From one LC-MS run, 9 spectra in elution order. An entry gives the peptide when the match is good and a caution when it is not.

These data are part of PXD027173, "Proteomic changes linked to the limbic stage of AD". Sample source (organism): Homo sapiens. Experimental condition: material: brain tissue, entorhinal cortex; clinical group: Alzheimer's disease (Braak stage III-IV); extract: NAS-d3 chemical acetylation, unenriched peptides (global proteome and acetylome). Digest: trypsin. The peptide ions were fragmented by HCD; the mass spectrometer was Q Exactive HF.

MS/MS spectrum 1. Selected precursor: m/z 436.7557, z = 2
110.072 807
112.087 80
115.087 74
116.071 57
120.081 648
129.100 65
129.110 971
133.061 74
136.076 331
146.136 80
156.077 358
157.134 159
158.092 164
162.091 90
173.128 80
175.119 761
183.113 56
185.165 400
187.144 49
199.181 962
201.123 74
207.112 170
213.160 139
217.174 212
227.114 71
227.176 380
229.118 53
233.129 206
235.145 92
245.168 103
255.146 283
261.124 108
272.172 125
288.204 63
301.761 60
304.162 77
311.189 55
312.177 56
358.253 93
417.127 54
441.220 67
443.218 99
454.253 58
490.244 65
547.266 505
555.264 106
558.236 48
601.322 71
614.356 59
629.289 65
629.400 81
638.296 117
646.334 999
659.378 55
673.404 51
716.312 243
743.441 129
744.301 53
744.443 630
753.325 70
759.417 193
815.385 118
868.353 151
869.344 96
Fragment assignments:
175.119: y1 +R
272.172: y2 +P
490.244: y4 +SM
547.266: y5 +G
646.334: y6 +V
759.417: y7 +L
227.176: b2 +IL
158.092: y1-NH3
255.146: y2-NH3
199.181: a2
112.087: immonium R-NH3
Peptide: ILVGSMPR
Match probability: 0.99
Competing matches: none in contention

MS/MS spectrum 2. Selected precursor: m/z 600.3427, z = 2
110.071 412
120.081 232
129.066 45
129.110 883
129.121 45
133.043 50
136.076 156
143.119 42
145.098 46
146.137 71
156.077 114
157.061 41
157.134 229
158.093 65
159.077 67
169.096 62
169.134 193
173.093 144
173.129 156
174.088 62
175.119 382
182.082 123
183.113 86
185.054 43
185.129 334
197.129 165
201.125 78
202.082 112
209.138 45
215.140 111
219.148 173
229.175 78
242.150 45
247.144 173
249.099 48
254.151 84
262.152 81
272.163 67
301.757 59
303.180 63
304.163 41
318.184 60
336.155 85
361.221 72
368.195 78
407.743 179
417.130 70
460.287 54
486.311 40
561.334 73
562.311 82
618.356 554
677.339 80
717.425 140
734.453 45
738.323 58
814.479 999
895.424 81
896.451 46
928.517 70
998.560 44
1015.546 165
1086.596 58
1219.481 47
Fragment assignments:
175.119: y1 +R
262.152: y2 +S
361.221: y3 +V
460.287: y4 +V
561.334: y5 +T
618.356: y6 +G
717.425: y7 +V
814.479: y8 +P
407.743: y8(2+)
928.517: y9 +N
1015.546: y10 +S
1086.596: y11 +A
185.129: b2 +LA
272.163: b3 +S
158.093: y1-NH3
254.151: b3-H2O
368.195: b4-H2O
157.134: a2
159.077: int(AS)
169.134: int(PV-CO)
173.129: int(TV-CO)
174.088: int(SN-CO)
183.113: int(TV-H2O)
197.129: int(PV)
201.125: int(TV)
202.082: int(SN)
Peptide: LASNPVGTVVSR
Match probability: 0.99
Competing matches: none in contention

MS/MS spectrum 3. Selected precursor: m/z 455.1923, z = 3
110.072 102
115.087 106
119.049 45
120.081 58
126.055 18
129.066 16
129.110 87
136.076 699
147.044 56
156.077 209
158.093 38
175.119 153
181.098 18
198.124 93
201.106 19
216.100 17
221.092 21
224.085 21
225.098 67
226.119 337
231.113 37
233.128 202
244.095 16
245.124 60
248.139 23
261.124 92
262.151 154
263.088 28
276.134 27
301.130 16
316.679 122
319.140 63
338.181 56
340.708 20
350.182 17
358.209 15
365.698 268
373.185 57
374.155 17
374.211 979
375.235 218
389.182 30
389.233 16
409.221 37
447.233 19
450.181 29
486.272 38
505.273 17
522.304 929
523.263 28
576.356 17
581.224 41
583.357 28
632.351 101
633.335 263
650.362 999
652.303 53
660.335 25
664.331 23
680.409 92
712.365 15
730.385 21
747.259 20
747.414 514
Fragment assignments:
156.077: y1 +H
319.140: y2 +Y
450.181: y3 +M
581.224: y4 +M
225.098: b2 +SH
338.181: b3 +L
409.221: b4 +A
523.263: b5 +N
652.303: b6 +E
301.130: y2-H2O
110.072: immonium H
136.076: immonium Y
Peptide: SHLANEMMMYH
Match probability: 0.99
Competing matches: none in contention

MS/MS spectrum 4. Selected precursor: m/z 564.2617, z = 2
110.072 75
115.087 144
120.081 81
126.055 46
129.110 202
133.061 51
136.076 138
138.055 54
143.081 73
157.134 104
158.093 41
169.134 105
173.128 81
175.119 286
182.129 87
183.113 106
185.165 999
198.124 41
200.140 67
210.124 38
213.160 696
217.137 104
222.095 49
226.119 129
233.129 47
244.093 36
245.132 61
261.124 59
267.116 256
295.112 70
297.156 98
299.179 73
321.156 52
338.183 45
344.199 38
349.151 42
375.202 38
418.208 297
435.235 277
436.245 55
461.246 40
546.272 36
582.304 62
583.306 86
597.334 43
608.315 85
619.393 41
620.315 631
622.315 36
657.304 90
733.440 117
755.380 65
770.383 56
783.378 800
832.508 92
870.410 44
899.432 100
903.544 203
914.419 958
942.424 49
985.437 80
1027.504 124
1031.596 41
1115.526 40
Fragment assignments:
175.119: y1 +R
461.246: y4 +QGT
608.315: y5 +F
755.380: y6 +F
870.410: y7 +D
985.437: y8 +D
143.081: b2 +AA
158.093: y1-NH3
115.087: a2
120.081: immonium F
Peptide: AADDFFQGTR
Match probability: 0.90
Competing matches: none in contention

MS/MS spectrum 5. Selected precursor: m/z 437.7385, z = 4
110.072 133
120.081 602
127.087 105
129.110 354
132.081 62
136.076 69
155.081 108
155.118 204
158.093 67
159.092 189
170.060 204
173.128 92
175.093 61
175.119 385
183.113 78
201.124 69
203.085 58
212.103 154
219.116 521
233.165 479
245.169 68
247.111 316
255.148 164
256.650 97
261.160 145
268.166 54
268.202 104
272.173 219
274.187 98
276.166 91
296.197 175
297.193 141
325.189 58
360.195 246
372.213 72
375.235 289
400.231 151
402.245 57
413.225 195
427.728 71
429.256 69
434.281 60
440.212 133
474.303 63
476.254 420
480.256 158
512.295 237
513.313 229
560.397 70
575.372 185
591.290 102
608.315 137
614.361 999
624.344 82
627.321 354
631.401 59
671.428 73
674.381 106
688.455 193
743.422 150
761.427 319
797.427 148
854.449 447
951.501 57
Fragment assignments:
175.119: y1 +R
274.187: y2 +V
375.235: y3 +T
474.303: y4 +V
203.085: b2 +MA
158.093: y1-NH3
175.093: a2
110.072: immonium H
Peptide: MALQQHHLLSDVTVR
Match probability: 0.90
Competing matches: none in contention

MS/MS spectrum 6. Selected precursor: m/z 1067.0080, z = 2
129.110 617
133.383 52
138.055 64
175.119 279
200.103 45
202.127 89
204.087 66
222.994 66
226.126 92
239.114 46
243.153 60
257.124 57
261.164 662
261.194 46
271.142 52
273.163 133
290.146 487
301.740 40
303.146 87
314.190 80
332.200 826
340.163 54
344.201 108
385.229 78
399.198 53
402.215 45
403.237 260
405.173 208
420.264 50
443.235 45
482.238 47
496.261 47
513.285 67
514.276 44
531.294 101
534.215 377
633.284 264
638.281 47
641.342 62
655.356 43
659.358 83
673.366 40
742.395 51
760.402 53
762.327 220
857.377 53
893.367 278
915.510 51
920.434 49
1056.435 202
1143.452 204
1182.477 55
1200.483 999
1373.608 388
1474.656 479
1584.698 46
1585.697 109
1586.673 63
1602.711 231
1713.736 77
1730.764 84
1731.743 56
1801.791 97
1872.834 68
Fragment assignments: none
Peptide: not identified

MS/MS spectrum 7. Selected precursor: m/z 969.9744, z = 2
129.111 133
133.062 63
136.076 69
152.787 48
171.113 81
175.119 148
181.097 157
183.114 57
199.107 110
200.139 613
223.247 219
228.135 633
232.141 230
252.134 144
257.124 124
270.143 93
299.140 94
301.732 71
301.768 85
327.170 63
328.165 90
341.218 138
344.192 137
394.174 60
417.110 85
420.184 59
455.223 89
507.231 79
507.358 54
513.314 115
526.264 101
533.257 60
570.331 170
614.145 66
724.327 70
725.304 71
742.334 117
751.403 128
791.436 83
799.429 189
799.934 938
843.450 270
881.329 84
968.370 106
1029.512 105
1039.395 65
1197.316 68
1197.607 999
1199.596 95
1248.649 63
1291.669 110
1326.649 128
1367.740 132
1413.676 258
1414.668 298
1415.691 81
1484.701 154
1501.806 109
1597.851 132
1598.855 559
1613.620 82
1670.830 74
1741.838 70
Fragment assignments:
175.119: y1 +R
513.314: y4 +PQL
570.331: y5 +G
843.450: y7 +C(+57.02)L
1029.512: y9 +AD
1197.607: y11 +PA
1326.649: y12 +E
1413.676: y13 +S
1484.701: y14 +A
199.107: b2 +PT
270.143: b3 +A
327.170: b4 +G
455.223: b5 +Q
526.264: b6 +A
742.334: b8 +SE
181.097: b2-H2O
252.134: b3-H2O
724.327: b8-H2O
725.304: b8-NH3
171.113: a2
257.124: int(AGQ)
1414.668: y13 isotope
Peptide: PTAGQASEPAADC(+57.02)LGPQLR
Match probability: 0.99
Competing matches: none in contention

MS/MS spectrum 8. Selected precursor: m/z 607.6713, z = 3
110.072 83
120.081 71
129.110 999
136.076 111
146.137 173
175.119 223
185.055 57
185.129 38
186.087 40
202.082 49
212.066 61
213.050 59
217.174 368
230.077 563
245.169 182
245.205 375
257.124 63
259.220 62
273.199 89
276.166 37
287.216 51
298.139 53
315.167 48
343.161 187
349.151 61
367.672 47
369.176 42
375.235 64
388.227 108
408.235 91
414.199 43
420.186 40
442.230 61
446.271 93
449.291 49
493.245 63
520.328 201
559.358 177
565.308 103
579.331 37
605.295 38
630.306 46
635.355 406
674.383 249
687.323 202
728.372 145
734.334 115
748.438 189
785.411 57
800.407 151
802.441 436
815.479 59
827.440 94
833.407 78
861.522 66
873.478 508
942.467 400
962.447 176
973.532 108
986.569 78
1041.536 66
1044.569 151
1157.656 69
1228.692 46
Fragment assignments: none
Peptide: unassigned

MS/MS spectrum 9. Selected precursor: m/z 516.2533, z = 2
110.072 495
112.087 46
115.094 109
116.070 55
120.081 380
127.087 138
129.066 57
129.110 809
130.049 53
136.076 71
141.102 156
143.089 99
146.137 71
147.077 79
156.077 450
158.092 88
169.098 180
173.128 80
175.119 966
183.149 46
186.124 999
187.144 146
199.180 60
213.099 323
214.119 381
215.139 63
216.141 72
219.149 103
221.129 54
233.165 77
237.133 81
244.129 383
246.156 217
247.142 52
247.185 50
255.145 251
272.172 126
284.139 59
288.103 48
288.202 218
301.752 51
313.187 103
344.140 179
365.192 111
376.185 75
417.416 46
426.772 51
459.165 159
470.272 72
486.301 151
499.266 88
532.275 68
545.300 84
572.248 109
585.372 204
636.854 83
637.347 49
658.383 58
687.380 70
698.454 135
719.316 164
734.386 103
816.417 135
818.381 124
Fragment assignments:
156.077: y1 +H
213.099: y2 +G
344.140: y3 +M
459.165: y4 +D
572.248: y5 +I
719.316: y6 +F
818.381: y7 +V
214.119: b2 +NV
313.187: b3 +V
186.124: a2
376.185: int(FID)
110.072: immonium H
120.081: immonium F
Peptide: NVVFIDMGH
Match probability: 0.99
Competing matches: none in contention